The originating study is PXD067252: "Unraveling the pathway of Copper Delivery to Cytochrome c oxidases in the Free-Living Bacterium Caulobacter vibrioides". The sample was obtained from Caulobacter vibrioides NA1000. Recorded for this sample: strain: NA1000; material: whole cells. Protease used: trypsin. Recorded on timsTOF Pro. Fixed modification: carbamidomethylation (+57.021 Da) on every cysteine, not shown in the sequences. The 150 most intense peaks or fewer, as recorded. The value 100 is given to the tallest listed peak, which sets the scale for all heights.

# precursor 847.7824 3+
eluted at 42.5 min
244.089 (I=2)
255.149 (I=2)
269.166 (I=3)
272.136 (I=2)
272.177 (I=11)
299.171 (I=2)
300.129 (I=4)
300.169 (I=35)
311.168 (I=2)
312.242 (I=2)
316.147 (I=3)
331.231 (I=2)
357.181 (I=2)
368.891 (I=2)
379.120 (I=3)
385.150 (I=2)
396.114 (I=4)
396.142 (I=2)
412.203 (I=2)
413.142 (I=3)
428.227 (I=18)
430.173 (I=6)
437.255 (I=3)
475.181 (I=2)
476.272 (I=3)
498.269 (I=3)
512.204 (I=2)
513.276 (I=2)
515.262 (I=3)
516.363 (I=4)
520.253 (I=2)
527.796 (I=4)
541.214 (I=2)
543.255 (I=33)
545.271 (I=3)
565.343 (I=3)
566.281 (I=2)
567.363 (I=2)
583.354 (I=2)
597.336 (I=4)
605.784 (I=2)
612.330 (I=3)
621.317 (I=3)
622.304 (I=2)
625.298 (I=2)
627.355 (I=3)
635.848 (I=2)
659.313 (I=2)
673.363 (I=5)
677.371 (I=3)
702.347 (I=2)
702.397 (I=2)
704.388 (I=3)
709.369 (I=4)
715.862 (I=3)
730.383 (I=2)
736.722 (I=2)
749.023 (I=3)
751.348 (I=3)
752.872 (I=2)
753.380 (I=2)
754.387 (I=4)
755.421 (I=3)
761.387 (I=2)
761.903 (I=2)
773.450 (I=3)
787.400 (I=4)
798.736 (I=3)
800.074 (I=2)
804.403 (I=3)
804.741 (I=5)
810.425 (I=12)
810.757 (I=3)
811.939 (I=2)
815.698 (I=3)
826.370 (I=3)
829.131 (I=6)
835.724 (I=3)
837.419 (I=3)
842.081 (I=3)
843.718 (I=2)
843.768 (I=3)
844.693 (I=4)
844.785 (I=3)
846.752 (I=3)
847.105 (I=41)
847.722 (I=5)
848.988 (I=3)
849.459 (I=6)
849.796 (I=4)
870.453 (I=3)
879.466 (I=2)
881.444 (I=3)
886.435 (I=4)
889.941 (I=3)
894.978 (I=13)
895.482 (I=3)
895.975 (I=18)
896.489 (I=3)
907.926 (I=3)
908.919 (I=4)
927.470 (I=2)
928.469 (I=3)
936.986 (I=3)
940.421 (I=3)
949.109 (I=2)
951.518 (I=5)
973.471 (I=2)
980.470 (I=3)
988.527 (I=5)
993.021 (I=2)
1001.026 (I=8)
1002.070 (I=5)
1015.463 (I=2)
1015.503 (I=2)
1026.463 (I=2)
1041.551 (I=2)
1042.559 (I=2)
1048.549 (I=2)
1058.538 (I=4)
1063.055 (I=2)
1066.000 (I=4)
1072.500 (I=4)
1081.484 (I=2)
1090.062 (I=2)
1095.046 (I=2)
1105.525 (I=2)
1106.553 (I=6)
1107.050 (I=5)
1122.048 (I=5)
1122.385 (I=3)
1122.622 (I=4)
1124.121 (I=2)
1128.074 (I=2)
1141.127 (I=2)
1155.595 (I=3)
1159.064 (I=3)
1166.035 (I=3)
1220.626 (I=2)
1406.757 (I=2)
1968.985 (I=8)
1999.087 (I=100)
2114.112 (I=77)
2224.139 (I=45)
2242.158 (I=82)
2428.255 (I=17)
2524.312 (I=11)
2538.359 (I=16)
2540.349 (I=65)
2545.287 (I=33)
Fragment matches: y19 (1999.087), y21 (2242.158), y20 (2114.112), y21-18 (2224.139), b2 (300.169), b4 (543.255), b3 (428.227), y22 (2428.255), y17^2+ (894.978), a2 (272.177), int(WQD) (430.173), y9 (988.527), y18^2+ (951.518), y17^2+ 13C (895.482), a4 (515.262), y8^2+ (437.255), int(PAVDH) (520.253), y14^2+ (761.387), b6 (753.380), y14-17^2+ (752.872), y3 (331.231), y20-18^2+ (1048.549), b5-18 (622.304), y10-18 (1041.551), y13 (1406.757), y10-18 13C (1042.559)
Possible identities:
1) IWQDPIPAVDHPLADDKDIAALK | 90%
Mods: none
Formula: C116H181N29O35
Calculated monoisotopic mass: 2540.3275 Da
Intensity explained: 46%
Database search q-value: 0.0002
Protein: Catalase-peroxidase (katG, O31066)
Neutral mass: 2540.325 Da
Specificity: one end was not made by the enzyme
Residues the ladder does not order: P7-V9, H11-A14, D16-A20, A21-K23